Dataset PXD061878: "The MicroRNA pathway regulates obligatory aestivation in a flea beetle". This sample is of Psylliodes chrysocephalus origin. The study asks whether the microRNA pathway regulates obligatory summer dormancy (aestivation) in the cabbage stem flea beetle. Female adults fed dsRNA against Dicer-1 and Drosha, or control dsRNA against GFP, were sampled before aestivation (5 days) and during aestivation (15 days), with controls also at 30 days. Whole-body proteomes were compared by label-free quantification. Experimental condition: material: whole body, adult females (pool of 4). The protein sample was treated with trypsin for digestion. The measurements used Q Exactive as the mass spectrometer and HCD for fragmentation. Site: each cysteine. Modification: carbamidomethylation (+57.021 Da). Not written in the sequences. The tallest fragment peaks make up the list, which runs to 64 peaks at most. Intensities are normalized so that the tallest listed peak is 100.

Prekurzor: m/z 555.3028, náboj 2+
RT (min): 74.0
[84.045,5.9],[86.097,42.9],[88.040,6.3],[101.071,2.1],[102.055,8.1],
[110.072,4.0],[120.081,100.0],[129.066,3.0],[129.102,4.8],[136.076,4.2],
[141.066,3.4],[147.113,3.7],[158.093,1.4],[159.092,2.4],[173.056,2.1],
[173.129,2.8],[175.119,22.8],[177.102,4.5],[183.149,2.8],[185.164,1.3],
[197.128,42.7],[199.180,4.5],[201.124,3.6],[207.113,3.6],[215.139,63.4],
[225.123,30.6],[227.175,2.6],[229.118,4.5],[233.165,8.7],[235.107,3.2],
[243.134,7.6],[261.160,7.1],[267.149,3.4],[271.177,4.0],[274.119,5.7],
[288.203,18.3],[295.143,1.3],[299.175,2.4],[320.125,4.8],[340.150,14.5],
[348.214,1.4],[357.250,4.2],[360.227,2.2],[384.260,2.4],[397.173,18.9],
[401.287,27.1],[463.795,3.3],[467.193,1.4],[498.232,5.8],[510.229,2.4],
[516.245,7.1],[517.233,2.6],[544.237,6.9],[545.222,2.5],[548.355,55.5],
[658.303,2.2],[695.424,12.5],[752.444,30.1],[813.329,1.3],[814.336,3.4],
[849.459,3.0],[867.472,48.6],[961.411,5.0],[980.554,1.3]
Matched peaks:
- y1 +R, 175.119
- y2 +L, 288.203
- y3 +L, 401.287
- y4 +F, 548.355
- y5 +F, 695.424
- y5(2+), 348.214
- y6 +G, 752.444
- y7 +D, 867.472
- y8 +L, 980.554
- b2 +EL, 243.134
- y1-17, 158.093
- y2-17, 271.177
- y3-17, 384.260
- y7-18, 849.459
- b2-18, 225.123
- b3-18, 340.150
- b4-18, 397.173
- b5-18, 544.237
- a1, 102.055
- a2, 215.139
- int DG, 173.056
- int LL-28, 199.180
- int LD-28, 201.124
- int LL, 227.175
- int LD, 229.118
- int FL-28, 233.165
- int FL, 261.160
- int FF-28, 267.149
- int FF, 295.143
- int DGF, 320.125
- int DGFF, 467.193
- immonium E-18, 84.045
- immonium L/I, 86.097
- immonium D, 88.040
- immonium F, 120.081
Sequences that fit:
#1 ELDGFFLLR 99%
Mods: none; Elemental formula: C53H80N12O14; Calculated mass: 1108.5917 Da; Error: -0.6 ppm; Bond coverage: 8 of 8; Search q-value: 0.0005; Protein: CN hydrolase domain-containing protein (PSYICH_LOCUS3041, A0A9P0CLB3); Position in protein: 317-325; Species: Psylliodes chrysocephalus; Observed mass: 1108.591 Da